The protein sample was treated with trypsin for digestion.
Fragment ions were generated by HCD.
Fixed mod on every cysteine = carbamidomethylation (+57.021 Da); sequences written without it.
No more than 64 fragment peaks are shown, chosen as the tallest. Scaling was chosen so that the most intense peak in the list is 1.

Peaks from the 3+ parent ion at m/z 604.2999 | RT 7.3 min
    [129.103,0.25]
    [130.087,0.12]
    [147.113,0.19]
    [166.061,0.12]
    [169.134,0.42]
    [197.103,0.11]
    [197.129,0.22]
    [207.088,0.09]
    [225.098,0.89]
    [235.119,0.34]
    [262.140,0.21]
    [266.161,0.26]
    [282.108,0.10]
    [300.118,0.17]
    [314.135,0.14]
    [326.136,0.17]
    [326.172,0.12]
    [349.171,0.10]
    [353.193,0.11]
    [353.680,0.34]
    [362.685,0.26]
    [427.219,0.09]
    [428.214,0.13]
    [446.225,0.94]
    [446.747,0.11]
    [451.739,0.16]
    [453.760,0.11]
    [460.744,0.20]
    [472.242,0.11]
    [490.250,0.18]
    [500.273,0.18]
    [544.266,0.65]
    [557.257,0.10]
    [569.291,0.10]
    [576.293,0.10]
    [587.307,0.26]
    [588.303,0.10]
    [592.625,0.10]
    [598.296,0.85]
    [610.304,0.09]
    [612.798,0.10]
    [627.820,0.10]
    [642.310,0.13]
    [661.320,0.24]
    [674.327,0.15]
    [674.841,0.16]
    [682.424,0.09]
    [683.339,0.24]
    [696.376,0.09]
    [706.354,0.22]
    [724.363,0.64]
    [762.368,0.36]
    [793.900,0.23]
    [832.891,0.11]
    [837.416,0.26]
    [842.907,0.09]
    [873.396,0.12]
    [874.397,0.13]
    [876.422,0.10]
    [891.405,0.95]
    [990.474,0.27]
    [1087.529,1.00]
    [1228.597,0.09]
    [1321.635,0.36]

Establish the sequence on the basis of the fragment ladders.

The precursor m/z of 604.2999 at charge 3+ translates to a neutral mass of 1809.878 Da.

We read the y series from the C-terminus, starting from water plus a proton (19.018):
y1 147.113: +128.095 = K
y2 262.140: +115.027 = D
y3 349.171: +87.031 = S
y4 446.225: +97.054 = P
y6 661.320: +215.095 = a gap (could be N + T, or Q + S, in either order)
y7 762.368: +101.048 = T
y8 891.405: +129.037 = E
y9 990.474: +99.069 = V
y10 1087.529: +97.055 = P
y12 1321.635: +234.106 = a gap (could be A + Y, or F + S, or H + P, in either order)
Going from the last y ion to the whole peptide (MH+): 489.25 = a gap that this step does not resolve

b ladder, starting at 1.007 for a proton, read from the N-terminus:
b2 225.098: +224.091 = a gap (could be H + S, in either order)
b4 490.250: +265.152 = a gap (could be H + K, in either order)
b5 587.307: +97.057 = P
b6 724.363: +137.056 = H

Combined: {224.091}{265.152}PHPVET{215.095}PSDK. These steps give only the mass of each gap.

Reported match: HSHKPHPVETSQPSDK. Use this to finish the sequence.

224.091: HS, 224.091 by calculation
265.152: HK, 265.154 by calculation
215.095: SQ, 215.091 by calculation
Its calculated mass is 1809.876 Da, and the precursor gives 1809.878.

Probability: 98%
Fragment ions: 129.103 y1-H2O; 130.087 y1-NH3; 147.113 y1; 169.134 internal-PV-CO; 197.103 a2; 197.129 internal-PV; 207.088 b2-H2O; 225.098 b2; 235.119 internal-PH; 262.140 y2; 266.161 internal-HK; 282.108 internal-PSD-H2O; 300.118 internal-PSD; 326.172 internal-PVE; 349.171 y3; 353.193 internal-SHK; 353.680 b6-H2O^2; 362.685 b6^2; 427.219 internal-PVET; 428.214 y4-H2O; 446.225 y4; 451.739 b8-H2O^2; 460.744 b8^2; 472.242 b4-H2O; 490.250 b4; 500.273 internal-HKPH; 544.266 y10^2; 557.257 y5-NH3; 569.291 b5-H2O; 587.307 b5; 598.296 prec-H2O^3; 610.304 b11-H2O^2; 612.798 y11^2; 642.310 internal-PVETSQ; 661.320 y6; 674.327 b12-H2O^2; 683.339 b12^2; 706.354 b6-H2O; 724.363 b6; 762.368 y7; 793.900 y14^2; 832.891 b15^2; 837.416 y15^2; 873.396 y8-H2O; 874.397 y8-H2O 13C; 891.405 y8; 990.474 y9; 1087.529 y10; 1321.635 y12